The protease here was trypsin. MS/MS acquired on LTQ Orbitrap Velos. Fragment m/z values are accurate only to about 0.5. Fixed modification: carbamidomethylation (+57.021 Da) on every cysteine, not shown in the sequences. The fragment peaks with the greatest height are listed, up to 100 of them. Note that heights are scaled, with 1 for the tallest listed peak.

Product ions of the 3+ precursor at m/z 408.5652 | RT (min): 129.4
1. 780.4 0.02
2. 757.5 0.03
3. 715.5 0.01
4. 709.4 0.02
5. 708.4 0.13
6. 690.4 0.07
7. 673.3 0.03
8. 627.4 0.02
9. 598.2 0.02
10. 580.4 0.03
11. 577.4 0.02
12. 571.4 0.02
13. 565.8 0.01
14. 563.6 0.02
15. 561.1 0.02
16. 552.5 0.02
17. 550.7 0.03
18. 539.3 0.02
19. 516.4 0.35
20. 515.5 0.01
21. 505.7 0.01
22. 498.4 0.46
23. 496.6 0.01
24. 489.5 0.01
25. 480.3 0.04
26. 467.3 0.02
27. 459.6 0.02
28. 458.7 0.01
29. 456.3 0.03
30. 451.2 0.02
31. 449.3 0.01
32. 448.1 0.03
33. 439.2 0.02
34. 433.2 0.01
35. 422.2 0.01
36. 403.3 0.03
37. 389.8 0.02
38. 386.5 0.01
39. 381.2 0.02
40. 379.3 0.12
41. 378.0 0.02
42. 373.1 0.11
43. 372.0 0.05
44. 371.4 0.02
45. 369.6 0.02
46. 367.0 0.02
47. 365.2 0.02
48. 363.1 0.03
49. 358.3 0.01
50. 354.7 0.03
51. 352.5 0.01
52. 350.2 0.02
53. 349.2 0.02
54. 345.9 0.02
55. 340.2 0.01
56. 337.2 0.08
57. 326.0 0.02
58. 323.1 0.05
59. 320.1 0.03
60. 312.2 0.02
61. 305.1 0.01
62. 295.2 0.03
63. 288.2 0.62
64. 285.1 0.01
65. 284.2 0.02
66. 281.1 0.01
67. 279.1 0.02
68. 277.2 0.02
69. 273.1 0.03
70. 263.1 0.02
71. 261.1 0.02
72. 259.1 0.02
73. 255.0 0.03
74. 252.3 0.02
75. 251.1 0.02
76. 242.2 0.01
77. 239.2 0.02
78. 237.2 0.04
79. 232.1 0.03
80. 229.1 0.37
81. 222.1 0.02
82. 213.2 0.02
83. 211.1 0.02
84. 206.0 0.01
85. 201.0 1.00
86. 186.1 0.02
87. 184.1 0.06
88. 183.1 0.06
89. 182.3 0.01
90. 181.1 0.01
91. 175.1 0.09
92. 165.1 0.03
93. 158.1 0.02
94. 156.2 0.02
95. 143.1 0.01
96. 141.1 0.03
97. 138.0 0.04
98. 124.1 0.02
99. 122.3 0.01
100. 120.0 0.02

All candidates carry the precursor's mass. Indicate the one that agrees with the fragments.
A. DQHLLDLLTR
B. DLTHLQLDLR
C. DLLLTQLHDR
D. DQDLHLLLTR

Option: B; peptide: DLTHLQLDLR. Tally of matched b and y ions: 3 for A, 15 for B, 4 for C and 3 for D.

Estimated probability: 0.99
Annotated peaks: 175.1 -> y1; 201.0 -> a2; 229.1 -> b2; 288.2 -> y2; 354.7 -> b6^2; 379.3 -> y6^2; 403.3 -> y3; 498.4 -> y8^2; 516.4 -> y4; 580.4 -> b5; 627.4 -> y5-17; 708.4 -> b6; 709.4 -> b6 isotope; 757.5 -> y6